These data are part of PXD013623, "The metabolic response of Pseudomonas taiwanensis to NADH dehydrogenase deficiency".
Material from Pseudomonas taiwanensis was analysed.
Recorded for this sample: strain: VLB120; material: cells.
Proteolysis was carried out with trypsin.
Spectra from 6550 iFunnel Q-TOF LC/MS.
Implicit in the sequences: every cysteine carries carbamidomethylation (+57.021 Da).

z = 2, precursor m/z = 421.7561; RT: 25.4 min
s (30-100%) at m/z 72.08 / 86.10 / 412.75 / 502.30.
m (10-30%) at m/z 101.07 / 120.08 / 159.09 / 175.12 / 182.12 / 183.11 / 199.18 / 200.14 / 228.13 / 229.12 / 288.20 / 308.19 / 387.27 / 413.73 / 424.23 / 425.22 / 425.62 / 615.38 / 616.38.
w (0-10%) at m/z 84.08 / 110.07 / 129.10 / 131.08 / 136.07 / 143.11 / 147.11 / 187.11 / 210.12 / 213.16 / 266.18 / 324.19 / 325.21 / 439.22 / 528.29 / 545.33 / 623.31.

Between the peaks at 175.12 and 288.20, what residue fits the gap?
Between the peaks lies a gap of 113.08, matching leucine or isoleucine (L/I), for which the residue mass is 113.08.

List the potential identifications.
QVLDVLR (confidence 95%)

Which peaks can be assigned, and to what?
175.12 y1 | 288.20 y2 | 387.27 y3 | 502.30 y4 | 615.38 y5 | 308.19 y5^2+ | 228.13 b2 | 210.12 b2-18 | 324.19 b3-17 | 439.22 b4-17 | 101.07 a1 | 200.14 a2 | 412.75 prec-18^2+ | 213.16 int(VL) | 229.12 int(LD) | 72.08 V immonium | 86.10 L/I immonium

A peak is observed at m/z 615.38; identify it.
m/z 615.38 represents y5, namely the last 5 residues (LDVLR), charge 1+.